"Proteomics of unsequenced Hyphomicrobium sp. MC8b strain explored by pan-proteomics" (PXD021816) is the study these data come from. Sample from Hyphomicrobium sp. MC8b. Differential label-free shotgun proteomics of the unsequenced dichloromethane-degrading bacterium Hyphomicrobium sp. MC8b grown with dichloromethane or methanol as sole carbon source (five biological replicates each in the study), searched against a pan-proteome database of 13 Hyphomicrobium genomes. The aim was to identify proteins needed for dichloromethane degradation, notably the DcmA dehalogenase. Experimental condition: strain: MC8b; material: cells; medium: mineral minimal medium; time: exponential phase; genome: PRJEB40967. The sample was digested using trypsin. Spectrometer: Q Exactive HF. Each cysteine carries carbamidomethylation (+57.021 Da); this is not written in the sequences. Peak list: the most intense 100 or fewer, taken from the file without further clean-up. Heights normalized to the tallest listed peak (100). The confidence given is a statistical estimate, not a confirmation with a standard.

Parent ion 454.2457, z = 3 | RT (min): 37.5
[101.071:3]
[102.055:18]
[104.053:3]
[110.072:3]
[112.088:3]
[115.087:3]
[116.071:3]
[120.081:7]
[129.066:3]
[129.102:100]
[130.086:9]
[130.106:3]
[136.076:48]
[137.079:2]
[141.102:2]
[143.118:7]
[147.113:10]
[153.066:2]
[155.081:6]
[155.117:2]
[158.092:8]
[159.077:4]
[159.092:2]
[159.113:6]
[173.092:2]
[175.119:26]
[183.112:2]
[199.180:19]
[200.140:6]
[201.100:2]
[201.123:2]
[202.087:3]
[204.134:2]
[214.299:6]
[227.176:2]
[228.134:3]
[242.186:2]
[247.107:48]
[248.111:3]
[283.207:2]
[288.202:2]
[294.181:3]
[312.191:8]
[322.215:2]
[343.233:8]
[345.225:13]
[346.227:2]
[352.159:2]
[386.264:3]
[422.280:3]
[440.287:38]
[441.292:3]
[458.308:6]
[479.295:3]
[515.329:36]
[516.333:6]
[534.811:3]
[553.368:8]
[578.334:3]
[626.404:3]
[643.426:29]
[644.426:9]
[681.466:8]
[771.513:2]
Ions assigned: 175.119 y1 +R, 288.202 y2 +L, 345.225 y3 +G, 458.308 y4 +L, 515.329 y5 +G, 643.426 y6 +K, 322.215 y6^2, 771.513 y7 +K, 386.264 y7^2, 479.295 y9^2 +DA, 158.092 y1-NH3, 626.404 y6-NH3, 534.811 y10-H2O^2, 247.107 a2, 200.140 AK internal, 228.134 GLG internal, 101.071 Imm-Q, 102.055 Imm-E, 112.088 Imm-R-NH3, 136.076 Imm-Y, 137.079 Imm-Y iso1, 248.111 a2 iso1, 346.227 y3 iso1, 516.333 y5 iso1, 644.426 y6 iso1
Potential peptides:
* [-17.0265]-QYEDAKKGLGLR 99%
Calculated monoisotopic mass: 1359.7147 Da | Mass error: +0.4 ppm | Cleavages seen: 8 of 11 | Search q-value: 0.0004